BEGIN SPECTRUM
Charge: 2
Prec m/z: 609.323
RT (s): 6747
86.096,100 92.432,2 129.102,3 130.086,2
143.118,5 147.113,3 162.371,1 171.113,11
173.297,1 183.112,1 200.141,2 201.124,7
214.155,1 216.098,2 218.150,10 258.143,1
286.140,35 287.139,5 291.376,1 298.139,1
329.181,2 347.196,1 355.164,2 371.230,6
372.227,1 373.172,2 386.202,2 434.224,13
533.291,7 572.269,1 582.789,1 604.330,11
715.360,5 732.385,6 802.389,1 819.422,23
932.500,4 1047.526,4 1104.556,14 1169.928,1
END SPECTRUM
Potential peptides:
1. IGDLSQAVSEAK | 99%
Chemical formula: C51H88N14O20
Calculated mass: 1216.6299 Da
Cleavages seen: 11 of 11
Protein match: Cytotoxin associated protein A (cagA, C8YSC1)
What each peak is: 86.096 is immonium L/I | 286.140 is b3 | 819.422 is y8 | 1104.556 is y11 | 434.224 is y4 | 171.113 is b2 | 604.330 is y6 | 218.150 is y2 | 533.291 is y5 | 201.124 is y2-NH3 | 732.385 is y7 | 143.118 is a2 | 715.360 is y7-NH3 | 932.500 is y9 | 1047.526 is y10 | 129.102 is y1-H2O | 147.113 is y1 | 216.098 is int(SQ) | 373.172 is int(GDLS) | 386.202 is int(SQAV) | 130.086 is y1-NH3 | 329.181 is y3-H2O | 200.141 is y2-H2O | 802.389 is y8-NH3 | 347.196 is y3 | 258.143 is a3

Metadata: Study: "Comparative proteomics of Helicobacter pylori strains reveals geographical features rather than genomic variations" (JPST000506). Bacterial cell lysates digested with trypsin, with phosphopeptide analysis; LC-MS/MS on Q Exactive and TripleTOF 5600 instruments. Sample details: organism: Helicobacter pylori. Digestion enzyme: trypsin.